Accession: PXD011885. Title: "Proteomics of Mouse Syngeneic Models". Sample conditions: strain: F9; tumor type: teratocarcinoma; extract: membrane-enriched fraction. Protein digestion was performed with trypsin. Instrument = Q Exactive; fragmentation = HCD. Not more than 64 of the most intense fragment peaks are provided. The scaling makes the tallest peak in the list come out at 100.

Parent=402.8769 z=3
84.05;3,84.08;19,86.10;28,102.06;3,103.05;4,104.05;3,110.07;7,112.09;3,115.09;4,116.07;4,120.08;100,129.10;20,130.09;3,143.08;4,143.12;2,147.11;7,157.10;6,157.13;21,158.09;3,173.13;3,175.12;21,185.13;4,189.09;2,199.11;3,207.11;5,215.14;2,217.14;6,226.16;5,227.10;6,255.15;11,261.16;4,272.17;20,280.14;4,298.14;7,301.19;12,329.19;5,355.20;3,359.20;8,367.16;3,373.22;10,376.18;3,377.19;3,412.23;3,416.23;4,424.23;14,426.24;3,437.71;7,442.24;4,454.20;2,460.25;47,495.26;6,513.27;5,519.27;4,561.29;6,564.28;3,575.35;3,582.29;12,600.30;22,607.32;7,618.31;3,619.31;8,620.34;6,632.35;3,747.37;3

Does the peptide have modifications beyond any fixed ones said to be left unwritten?
No, nothing to report.

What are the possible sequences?
KPEASSFSTPR (99%)

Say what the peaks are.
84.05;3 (imm(E-H2O)),84.08;19 (imm(K-NH3)),86.10;28 (?),102.06;3 (imm(E)),103.05;4 (?),104.05;3 (?),110.07;7 (?),112.09;3 (imm(R-NH3)),115.09;4 (?),116.07;4 (?),120.08;100 (imm(F)),129.10;20 (?),130.09;3 (?),143.08;4 (?),143.12;2 (?),147.11;7 (?),157.10;6 (?),157.13;21 (?),158.09;3 (y1-NH3),173.13;3 (?),175.12;21 (y1),185.13;4 (?),189.09;2 (internal ST),199.11;3 (internal TP),207.11;5 (?),215.14;2 (?),217.14;6 (?),226.16;5 (b2),227.10;6 (internal PE),255.15;11 (y2-NH3),261.16;4 (?),272.17;20 (y2),280.14;4 (?),298.14;7 (internal PEA),301.19;12 (?),329.19;5 (?),355.20;3 (b3),359.20;8 (?),367.16;3 (?),373.22;10 (y3),376.18;3 (?),377.19;3 (?),412.23;3 (?),416.23;4 (?),424.23;14 (?),426.24;3 (b4),437.71;7 (?),442.24;4 (y4-H2O),454.20;2 (?),460.25;47 (y4),495.26;6 (b5-H2O),513.27;5 (b5),519.27;4 (?),561.29;6 (?),564.28;3 (?),575.35;3 (?),582.29;12 (b6-H2O),600.30;22 (b6),607.32;7 (y5),618.31;3 (?),619.31;8 (?),620.34;6 (?),632.35;3 (?),747.37;3 (b7)

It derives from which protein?
Ribosomal L1 domain-containing protein 1 (Rsl1d1, Q8BVY0), residues 421 to 431.

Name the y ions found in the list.
y1, y2, y3, y4 and y5.

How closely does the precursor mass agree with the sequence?
Computed m/z 402.8753, giving +4.0 ppm error.

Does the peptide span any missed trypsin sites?
Zero missed sites.